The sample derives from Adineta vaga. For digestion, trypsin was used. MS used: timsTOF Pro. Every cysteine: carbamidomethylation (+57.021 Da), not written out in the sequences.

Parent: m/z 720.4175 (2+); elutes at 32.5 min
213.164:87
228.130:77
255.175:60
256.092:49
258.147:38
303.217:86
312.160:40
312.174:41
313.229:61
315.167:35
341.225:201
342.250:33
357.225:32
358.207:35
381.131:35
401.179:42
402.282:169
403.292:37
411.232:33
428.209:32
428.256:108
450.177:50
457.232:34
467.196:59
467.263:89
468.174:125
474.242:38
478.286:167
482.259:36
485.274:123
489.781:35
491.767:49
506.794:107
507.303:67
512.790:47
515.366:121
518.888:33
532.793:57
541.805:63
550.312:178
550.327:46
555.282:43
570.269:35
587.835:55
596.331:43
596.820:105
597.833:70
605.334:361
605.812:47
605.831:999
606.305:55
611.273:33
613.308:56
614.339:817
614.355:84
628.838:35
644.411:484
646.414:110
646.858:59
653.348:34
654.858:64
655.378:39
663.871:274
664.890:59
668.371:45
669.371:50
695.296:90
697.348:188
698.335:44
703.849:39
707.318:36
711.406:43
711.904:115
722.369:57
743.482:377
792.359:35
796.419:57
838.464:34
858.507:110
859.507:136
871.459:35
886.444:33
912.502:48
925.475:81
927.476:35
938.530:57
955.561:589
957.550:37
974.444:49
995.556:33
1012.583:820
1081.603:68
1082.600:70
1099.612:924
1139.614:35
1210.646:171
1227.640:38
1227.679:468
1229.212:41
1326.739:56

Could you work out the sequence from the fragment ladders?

The precursor m/z of 720.4175 at charge 2+ translates to a neutral mass of 1438.820 Da.

y ions read from the C-terminal end; the starting point is water plus a proton (19.018):
y2 303.217: +284.199 = a gap that may be K + R (this step gives no order)
y3 402.282: +99.065 = V
y4 515.366: +113.084 = L/I
y5 644.411: +129.045 = E
y6 743.482: +99.071 = V
y7 858.507: +115.025 = D
y8 955.561: +97.054 = P
y9 1012.583: +57.022 = G
y10 1099.612: +87.029 = S
y11 1227.679: +128.067 = Q
y12 1326.739: +99.060 = V
From the last y ion to the whole peptide (MH+): 113.09 = L/I

From a start of one proton (1.007), the b ions read from the N-terminal end:
b(n) 341.225: +340.218 = a stretch that the mass alone does not identify
b(n) 428.256: +87.031 = S
b(n) 485.274: +57.018 = G
b(n) 697.348: +212.074 = a gap that may be D + P (this step gives no order)
b(n) 796.419: +99.071 = V
b(n) 925.475: +129.056 = E

That gives LVQSGPDVELV[284.199 Da]; these steps do not settle the rest. L is written for L/I.

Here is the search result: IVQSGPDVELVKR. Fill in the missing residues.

284.199: KR, 284.196 by calculation
Calculated mass 1438.814 Da; observed 1438.820 Da.

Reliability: very high, 99%
Ion assignments: y2 = 303.217 | y3 = 402.282 | y4 = 515.366 | y5 = 644.411 | y6 = 743.482 | y7 = 858.507 | y8 = 955.561 | y8++ = 478.286 | y9 = 1012.583 | y9++ = 506.794 | y10 = 1099.612 | y10++ = 550.312 | y11 = 1227.679 | y11++ = 614.339 | y12 = 1326.739 | y12++ = 663.871 | b3 = 341.225 | b4 = 428.256 | b5 = 485.274 | b7 = 697.348 | b8 = 796.419 | b9 = 925.475 | y8-NH3 = 938.530 | y9-NH3 = 995.556 | y10-H2O = 1081.603 | y10-NH3 = 1082.600 | y10-NH3++ = 541.805 | y11-NH3 = 1210.646 | y11-H2O++ = 605.334 | y11-NH3++ = 605.831 | y12-H2O++ = 654.858 | b4-NH3 = 411.232 | b5-H2O = 467.263 | a3 = 313.229 | precursor-H2O++ = 711.406 | precursor-NH3++ = 711.904 | int VQS = 315.167 | int DVEL = 457.232 | int PDVELV = 653.348